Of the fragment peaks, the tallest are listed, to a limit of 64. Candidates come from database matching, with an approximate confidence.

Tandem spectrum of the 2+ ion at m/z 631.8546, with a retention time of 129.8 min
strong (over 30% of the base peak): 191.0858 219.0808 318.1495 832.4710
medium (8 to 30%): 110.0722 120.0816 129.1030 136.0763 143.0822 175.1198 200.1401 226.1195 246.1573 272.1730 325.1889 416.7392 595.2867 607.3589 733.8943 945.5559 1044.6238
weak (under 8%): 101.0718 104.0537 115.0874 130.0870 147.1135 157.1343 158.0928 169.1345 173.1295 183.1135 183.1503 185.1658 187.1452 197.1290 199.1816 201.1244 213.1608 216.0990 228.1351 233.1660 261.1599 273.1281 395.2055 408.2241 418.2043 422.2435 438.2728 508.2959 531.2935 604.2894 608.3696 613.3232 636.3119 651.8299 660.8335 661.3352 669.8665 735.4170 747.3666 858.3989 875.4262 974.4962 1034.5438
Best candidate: SMVLPQVIGYR [confident]
Theoretical neutral mass: 1261.6853 Da
Mass error: +7.4 ppm
Intensity explained: 64%
Protein's organism: Homo sapiens
Precursor neutral mass: 1261.695 Da
Order taken from the database: S1-M2, V7-I8, G9-Y10
Peak annotations:
175.1198 → y(1)+
395.2055 → y(3)+
607.3589 → y(5)+
735.4170 → y(6)+
832.4710 → y(7)+
416.7392 → y(7)++
945.5559 → y(8)+
1044.6238 → y(9)+
219.0808 → b(2)+
318.1495 → b(3)+
158.0928 → y(1)-NH3+
408.2241 → y(7)-NH3++
191.0858 → a(2)+
185.1658 → int. VL-CO
200.1401 → int. QV-CO
213.1608 → int. VL
226.1195 → int. PQ
228.1351 → int. QV
325.1889 → int. PQV
438.2728 → int. VLPQ
101.0718 → immonium Q
104.0537 → immonium M
136.0763 → immonium Y

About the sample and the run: The sample material stems from Homo sapiens. Experimental condition: method: Q Exactive, LC-MS/MS. Tandem mass spectra were obtained by HCD.